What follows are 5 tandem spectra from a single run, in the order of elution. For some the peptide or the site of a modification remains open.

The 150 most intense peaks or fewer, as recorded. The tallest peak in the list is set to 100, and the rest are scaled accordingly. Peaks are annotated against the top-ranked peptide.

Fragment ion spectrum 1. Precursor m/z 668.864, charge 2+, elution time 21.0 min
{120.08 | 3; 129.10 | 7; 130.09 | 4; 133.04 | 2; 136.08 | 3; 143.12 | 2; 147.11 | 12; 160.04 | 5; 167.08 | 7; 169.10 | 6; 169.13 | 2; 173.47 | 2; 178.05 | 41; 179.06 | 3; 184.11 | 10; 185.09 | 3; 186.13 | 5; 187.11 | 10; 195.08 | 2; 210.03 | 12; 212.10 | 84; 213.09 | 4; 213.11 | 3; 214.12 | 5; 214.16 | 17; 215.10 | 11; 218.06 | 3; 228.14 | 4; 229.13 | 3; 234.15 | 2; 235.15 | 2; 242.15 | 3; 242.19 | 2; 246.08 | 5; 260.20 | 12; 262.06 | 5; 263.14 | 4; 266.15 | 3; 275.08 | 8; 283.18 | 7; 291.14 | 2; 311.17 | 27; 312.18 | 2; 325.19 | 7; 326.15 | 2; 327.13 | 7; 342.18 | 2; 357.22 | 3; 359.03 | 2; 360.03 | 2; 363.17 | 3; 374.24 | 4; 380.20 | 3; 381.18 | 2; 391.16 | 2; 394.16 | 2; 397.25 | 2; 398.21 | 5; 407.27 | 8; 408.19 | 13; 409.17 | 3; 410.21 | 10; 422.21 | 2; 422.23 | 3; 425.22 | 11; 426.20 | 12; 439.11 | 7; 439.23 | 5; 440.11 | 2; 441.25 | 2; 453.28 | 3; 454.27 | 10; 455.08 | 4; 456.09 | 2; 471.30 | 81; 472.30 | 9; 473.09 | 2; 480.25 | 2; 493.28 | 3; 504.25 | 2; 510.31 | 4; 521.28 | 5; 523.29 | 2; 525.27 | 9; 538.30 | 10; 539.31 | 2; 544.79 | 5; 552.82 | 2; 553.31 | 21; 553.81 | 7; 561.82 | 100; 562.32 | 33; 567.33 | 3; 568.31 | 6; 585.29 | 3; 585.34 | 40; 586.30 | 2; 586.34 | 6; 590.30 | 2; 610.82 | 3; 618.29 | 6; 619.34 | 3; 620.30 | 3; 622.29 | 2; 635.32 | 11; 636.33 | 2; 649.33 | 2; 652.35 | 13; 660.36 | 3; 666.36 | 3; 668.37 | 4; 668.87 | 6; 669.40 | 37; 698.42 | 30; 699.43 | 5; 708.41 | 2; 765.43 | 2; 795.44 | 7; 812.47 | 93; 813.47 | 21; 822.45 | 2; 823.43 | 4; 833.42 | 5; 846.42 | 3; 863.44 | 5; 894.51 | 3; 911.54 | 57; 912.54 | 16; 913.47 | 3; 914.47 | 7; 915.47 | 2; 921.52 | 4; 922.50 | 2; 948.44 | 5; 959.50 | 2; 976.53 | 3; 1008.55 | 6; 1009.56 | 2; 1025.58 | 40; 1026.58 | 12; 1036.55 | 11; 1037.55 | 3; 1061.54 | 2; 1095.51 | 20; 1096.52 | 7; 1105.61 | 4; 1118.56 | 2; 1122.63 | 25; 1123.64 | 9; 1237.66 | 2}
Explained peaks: 147.11 is y1 +K, 260.20 is y2 +L, 374.24 is y3 +N, 471.30 is y4 +P, 585.34 is y5 +N, 698.42 is y6 +L, 812.47 is y7 +N, 911.54 is y8 +V, 1025.58 is y9 +N, 1122.63 is y10 +P, 561.82 is y10++, 1237.66 is y11 +D, 619.34 is y11++, 215.10 is b2 +VD, 426.20 is b4 +PN, 525.27 is b5 +V, 129.10 is y1-H2O, 130.09 is y1-NH3, 242.19 is y2-H2O, 357.22 is y3-NH3, 453.28 is y4-H2O, 454.27 is y4-NH3, 568.31 is y5-NH3, 795.44 is y7-NH3, 894.51 is y8-NH3, 1008.55 is y9-NH3, 1105.61 is y10-NH3, 553.31 is y10-NH3++, 610.82 is y11-NH3++, 408.19 is b4-H2O, 409.17 is b4-NH3, 622.29 is b6-NH3, 187.11 is a2, 398.21 is a4, 660.36 is precursor-NH3++, 668.87 is precursor++, 184.11 is PN-CO internal, 185.09 is DP-CO internal, 186.13 is NV-CO internal, 212.10 is PN internal, 213.09 is DP internal, 214.12 is NV internal, 228.14 is NL internal, 311.17 is PNV internal, 325.19 is LNP internal, 326.15 is NPN internal, 327.13 is DPN internal, 342.18 is NLN internal, 425.22 is PNVN internal, 439.23 is NLNP internal, 441.25 is NVNL internal, 538.30 is PNVNL internal, 652.35 is PNVNLN internal, 213.11 is PN internal isotope, 312.18 is PNV internal isotope, 472.30 is y4 isotope, 539.31 is PNVNL internal isotope, 553.81 is y10-NH3++ isotope, 562.32 is y10++ isotope, 586.34 is y5 isotope, 699.43 is y6 isotope, 813.47 is y7 isotope, 912.54 is y8 isotope, 1009.56 is y9-NH3 isotope, 1026.58 is y9 isotope, 1123.64 is y10 isotope
Best match: VDPNVNLNPNLK
Posterior probability: 0.99
Lower-ranked matches: none found
Modifications: none | Monoisotopic mass: 1335.7147 Da | Neutral mass: 1335.713 Da

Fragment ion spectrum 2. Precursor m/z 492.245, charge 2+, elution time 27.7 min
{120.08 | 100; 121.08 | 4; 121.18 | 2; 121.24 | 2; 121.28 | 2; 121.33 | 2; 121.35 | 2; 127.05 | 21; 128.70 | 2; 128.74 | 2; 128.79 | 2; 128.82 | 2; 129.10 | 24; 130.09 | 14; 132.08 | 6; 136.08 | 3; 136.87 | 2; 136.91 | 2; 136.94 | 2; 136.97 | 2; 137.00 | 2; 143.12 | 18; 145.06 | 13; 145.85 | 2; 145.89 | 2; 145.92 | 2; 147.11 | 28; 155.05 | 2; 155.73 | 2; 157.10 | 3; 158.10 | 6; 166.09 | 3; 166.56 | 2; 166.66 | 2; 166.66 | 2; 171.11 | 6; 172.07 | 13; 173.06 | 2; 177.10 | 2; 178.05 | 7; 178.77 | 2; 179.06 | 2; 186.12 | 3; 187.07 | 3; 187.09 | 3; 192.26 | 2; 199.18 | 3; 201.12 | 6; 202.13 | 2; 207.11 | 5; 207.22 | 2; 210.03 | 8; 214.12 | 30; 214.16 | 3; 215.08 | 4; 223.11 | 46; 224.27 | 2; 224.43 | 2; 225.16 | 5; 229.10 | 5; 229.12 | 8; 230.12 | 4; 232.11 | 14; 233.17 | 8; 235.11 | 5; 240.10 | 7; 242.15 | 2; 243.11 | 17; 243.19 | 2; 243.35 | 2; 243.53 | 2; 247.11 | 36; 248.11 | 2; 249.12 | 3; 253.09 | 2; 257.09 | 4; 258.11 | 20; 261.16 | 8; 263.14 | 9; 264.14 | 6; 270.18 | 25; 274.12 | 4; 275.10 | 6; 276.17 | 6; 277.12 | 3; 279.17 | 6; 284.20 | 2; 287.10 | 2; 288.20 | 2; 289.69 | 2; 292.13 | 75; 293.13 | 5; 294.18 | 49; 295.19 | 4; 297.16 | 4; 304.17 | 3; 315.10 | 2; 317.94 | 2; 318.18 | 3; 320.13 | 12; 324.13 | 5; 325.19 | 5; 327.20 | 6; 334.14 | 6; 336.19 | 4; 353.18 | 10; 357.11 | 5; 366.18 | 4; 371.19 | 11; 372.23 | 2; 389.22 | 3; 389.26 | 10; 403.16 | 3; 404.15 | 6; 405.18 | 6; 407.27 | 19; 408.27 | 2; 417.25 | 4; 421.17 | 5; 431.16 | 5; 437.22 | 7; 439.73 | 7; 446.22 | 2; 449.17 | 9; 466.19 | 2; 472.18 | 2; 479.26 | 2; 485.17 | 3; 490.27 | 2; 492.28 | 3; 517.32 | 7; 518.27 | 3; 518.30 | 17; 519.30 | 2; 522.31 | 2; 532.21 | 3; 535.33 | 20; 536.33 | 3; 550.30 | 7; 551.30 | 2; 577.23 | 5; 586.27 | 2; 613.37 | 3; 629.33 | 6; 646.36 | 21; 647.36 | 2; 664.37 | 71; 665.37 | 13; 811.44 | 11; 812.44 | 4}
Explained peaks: 147.11 is y1 +K, 294.18 is y2 +F, 407.27 is y3 +I, 535.33 is y4 +Q, 664.37 is y5 +E, 811.44 is y6 +F, 173.06 is b1 +(+57.02)-D, 320.13 is b2 +F, 449.17 is b3 +E, 577.23 is b4 +Q, 129.10 is y1-H2O, 130.09 is y1-NH3, 276.17 is y2-H2O, 389.26 is y3-H2O, 517.32 is y4-H2O, 518.30 is y4-NH3, 646.36 is y5-H2O, 431.16 is b3-H2O, 145.06 is a1, 292.13 is a2, 421.17 is a3, 214.16 is QI-CO internal, 233.17 is IF-CO internal, 240.10 is EQ-H2O internal, 242.15 is QI internal, 249.12 is FE-CO internal, 258.11 is EQ internal, 261.16 is IF internal, 277.12 is FE internal, 353.18 is EQI-H2O internal, 371.19 is EQI internal, 389.22 is QIF internal, 405.18 is FEQ internal, 518.27 is FEQI internal, 120.08 is imm(F), 121.08 is imm(F) isotope, 293.13 is a2 isotope, 295.19 is y2 isotope, 408.27 is y3 isotope, 519.30 is y4-NH3 isotope, 536.33 is y4 isotope, 647.36 is y5-H2O isotope, 665.37 is y5 isotope, 812.44 is y6 isotope
Best match: (+57.02)-DFEQIFK
Posterior probability: 0.85
Lower-ranked matches: none found
Modifications: carbamidomethylation on the N-terminus | Monoisotopic mass: 982.4760 Da | Neutral mass: 982.475 Da

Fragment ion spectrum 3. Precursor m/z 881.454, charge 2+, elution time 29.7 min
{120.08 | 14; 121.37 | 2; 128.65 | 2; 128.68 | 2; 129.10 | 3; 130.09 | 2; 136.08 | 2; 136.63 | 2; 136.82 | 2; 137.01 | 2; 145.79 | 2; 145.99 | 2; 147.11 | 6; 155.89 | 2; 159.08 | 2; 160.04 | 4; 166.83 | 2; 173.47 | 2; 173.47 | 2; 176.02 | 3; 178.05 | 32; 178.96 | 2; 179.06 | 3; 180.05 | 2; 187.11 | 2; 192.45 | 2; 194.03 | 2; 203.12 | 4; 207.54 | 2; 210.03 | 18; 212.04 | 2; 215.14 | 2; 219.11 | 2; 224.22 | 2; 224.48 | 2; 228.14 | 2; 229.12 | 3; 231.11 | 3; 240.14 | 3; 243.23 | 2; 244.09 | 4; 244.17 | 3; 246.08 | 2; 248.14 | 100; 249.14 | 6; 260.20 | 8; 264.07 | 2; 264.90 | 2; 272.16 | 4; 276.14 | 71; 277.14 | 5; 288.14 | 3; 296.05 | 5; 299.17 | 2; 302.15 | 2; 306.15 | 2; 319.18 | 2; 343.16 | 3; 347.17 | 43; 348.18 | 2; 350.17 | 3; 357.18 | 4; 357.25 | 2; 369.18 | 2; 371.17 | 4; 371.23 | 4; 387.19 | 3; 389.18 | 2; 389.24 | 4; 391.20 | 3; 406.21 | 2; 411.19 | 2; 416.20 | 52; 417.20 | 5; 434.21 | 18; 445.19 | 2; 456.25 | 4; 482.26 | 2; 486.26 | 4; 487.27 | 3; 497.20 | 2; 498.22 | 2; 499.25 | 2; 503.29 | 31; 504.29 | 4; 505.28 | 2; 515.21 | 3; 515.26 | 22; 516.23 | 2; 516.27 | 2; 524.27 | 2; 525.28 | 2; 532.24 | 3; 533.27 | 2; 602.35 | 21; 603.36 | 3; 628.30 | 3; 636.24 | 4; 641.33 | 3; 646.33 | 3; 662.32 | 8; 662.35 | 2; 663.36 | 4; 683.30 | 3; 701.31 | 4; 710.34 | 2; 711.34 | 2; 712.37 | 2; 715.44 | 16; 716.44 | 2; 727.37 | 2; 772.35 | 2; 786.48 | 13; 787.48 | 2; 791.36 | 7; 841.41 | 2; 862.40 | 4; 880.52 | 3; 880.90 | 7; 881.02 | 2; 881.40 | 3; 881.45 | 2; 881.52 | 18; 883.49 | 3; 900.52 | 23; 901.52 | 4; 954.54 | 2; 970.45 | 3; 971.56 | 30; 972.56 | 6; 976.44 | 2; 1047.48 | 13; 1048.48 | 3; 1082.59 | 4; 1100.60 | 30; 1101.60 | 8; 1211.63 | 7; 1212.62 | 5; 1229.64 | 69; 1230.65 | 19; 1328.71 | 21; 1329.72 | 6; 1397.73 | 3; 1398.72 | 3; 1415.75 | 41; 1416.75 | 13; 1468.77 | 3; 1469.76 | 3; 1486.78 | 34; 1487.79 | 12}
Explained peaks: 147.11 is y1 +K, 260.20 is y2 +I, 389.24 is y3 +E, 503.29 is y4 +N, 602.35 is y5 +V, 715.44 is y6 +L, 786.48 is y7 +A, 900.52 is y8 +N, 971.56 is y9 +A, 1100.60 is y10 +E, 1229.64 is y11 +E, 1328.71 is y12 +V, 1415.75 is y13 +S, 1486.78 is y14 +A, 276.14 is b2 +(+57.02)-AF, 347.17 is b3 +A, 434.21 is b4 +S, 533.27 is b5 +V, 662.32 is b6 +E, 791.36 is b7 +E, 862.40 is b8 +A, 976.44 is b9 +N, 1047.48 is b10 +A, 129.10 is y1-H2O, 130.09 is y1-NH3, 371.23 is y3-H2O, 486.26 is y4-NH3, 883.49 is y8-NH3, 954.54 is y9-NH3, 1082.59 is y10-H2O, 1211.63 is y11-H2O, 1212.62 is y11-NH3, 1397.73 is y13-H2O, 1398.72 is y13-NH3, 1468.77 is y14-H2O, 416.20 is b4-H2O, 515.26 is b5-H2O, 248.14 is a2, 319.18 is a3, 406.21 is a4, 505.28 is a5, 881.45 is precursor++, 159.08 is AS internal, 187.11 is SV internal, 219.11 is FA internal, 229.12 is VE internal, 244.09 is NE internal, 288.14 is FAS-H2O internal, 299.17 is NAL internal, 306.15 is FAS internal, 343.16 is VNE internal, 357.18 is NEI internal, 387.19 is ASVE internal, 445.19 is SVEE internal, 456.25 is LVNE internal, 120.08 is imm(F), 249.14 is a2 isotope, 277.14 is b2 isotope, 348.18 is b3 isotope, 417.20 is b4-H2O isotope, 504.29 is y4 isotope, 516.27 is b5-H2O isotope, 603.36 is y5 isotope, 716.44 is y6 isotope, 787.48 is y7 isotope, 901.52 is y8 isotope, 972.56 is y9 isotope, 1048.48 is b10 isotope, 1101.60 is y10 isotope, 1230.65 is y11 isotope, 1329.72 is y12 isotope, 1416.75 is y13 isotope, 1487.79 is y14 isotope
Best match: (+57.02)-AFASVEEANALVNEIK
Posterior probability: 0.75
Lower-ranked matches: none found
Neutral mass: 1760.893 Da

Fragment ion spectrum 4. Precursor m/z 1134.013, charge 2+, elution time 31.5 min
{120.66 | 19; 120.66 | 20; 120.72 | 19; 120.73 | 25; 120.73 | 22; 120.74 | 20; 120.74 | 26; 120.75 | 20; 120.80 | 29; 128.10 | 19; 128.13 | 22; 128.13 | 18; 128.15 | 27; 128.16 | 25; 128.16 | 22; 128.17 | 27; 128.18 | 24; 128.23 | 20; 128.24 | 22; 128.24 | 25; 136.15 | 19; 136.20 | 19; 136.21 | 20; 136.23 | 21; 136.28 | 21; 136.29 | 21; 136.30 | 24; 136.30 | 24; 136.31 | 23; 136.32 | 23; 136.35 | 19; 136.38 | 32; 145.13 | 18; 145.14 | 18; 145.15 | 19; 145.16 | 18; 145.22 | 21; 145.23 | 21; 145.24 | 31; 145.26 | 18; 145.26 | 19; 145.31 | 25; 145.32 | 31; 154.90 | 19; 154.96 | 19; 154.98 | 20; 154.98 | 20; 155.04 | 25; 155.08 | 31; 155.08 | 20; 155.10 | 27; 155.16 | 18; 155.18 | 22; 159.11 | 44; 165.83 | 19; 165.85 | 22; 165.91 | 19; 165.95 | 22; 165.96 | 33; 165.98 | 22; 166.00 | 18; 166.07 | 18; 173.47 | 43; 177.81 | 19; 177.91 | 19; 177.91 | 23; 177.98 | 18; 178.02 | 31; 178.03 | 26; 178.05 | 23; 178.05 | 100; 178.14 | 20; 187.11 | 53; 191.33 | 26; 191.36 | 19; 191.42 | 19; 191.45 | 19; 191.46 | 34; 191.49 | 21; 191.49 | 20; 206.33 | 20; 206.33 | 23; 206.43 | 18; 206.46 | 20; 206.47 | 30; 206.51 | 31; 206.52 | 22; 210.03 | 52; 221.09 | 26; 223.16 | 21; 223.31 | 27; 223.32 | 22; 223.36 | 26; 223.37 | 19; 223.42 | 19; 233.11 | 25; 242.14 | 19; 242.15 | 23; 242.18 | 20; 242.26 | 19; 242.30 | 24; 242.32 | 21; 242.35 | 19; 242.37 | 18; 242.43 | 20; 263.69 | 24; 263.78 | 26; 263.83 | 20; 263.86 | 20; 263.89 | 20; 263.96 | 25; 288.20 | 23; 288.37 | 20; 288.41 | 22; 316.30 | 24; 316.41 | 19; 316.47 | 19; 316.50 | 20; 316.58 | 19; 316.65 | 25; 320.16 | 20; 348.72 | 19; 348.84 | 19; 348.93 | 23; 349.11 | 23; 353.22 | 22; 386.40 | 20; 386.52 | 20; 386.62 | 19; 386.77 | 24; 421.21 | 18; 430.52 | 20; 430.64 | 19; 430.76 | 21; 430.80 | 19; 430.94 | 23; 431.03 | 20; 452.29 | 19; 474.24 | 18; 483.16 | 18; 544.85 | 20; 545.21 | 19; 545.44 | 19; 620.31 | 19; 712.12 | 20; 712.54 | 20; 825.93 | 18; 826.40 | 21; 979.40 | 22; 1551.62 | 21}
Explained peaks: 233.11 is y2 +VD, 221.09 is b2 +GY, 320.16 is b3 +V, 421.21 is b4 +T, 979.40 is b9, 1551.62 is b14, 474.24 is b5-H2O
Best match: GYVTADENEAEDQEIGLISVD
Posterior probability: 0.30
Lower-ranked matches: none found
Neutral mass: 2266.011 Da

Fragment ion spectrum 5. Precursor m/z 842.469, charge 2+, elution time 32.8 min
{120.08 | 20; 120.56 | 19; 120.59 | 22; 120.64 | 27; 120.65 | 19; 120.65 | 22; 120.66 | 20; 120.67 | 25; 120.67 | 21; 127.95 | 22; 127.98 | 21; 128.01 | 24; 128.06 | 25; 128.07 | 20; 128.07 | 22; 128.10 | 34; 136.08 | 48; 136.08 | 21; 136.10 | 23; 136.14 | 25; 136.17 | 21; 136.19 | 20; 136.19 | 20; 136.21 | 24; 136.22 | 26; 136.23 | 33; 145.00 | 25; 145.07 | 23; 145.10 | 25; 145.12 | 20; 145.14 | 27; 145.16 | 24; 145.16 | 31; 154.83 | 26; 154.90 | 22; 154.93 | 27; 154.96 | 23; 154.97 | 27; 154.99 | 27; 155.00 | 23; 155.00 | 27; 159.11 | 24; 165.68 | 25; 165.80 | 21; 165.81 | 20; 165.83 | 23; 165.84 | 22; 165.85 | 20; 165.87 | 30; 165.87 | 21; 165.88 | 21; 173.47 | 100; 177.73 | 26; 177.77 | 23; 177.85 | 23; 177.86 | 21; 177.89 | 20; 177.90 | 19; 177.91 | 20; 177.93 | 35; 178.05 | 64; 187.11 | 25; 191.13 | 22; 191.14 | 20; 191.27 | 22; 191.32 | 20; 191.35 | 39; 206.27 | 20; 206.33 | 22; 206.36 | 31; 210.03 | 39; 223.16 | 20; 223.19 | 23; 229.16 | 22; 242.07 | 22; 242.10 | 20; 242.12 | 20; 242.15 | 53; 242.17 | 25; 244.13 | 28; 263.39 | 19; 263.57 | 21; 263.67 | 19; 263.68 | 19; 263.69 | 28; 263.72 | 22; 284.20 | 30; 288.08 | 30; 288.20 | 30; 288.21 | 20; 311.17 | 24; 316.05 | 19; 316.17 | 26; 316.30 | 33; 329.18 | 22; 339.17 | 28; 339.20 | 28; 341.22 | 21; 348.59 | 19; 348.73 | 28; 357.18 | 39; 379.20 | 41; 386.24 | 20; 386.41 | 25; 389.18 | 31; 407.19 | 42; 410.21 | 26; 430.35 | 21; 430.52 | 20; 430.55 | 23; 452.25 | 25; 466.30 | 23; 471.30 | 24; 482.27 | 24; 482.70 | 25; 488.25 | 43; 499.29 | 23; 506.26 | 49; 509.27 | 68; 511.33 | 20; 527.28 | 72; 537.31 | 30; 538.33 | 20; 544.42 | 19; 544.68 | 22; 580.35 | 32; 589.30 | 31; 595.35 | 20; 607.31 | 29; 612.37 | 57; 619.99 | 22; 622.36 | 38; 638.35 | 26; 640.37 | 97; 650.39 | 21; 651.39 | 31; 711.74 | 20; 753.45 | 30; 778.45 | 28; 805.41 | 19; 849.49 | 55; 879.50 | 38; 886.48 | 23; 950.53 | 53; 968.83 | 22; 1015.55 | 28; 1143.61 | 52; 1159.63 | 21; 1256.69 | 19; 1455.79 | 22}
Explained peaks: 229.16 is y2 +IP, 187.11 is b2 +SV, 244.13 is b3 +G, 407.19 is b4 +Y, 506.26 is b5 +V, 607.31 is b6 +T, 805.41 is b8 +PT, 1015.55 is b10 +PI, 1143.61 is b11 +Q, 1256.69 is b12 +L, 1455.79 is b14 +QA, 389.18 is b4-H2O, 488.25 is b5-H2O, 589.30 is b6-H2O, 159.11 is a2, 379.20 is a4, 136.08 is imm(Y)
Best match: SVGYVTPTPIQLQAIP
Posterior probability: 0.99
Lower-ranked matches: none found
Modifications: none | Monoisotopic mass: 1682.9243 Da | Neutral mass: 1682.923 Da

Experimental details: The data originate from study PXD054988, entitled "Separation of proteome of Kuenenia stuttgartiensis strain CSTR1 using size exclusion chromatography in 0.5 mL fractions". Organism(s): Candidatus Kuenenia stuttgartensis. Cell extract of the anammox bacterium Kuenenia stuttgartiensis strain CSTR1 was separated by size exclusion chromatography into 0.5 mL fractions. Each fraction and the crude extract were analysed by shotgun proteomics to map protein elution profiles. Sample details: run type: fraction series; strain: CSTR1; material: cell extract; extract: size exclusion fraction F3 (0.5 mL); fraction: F3. The sample was digested using trypsin. Fragmentation by HCD; spectra measured on Orbitrap Fusion.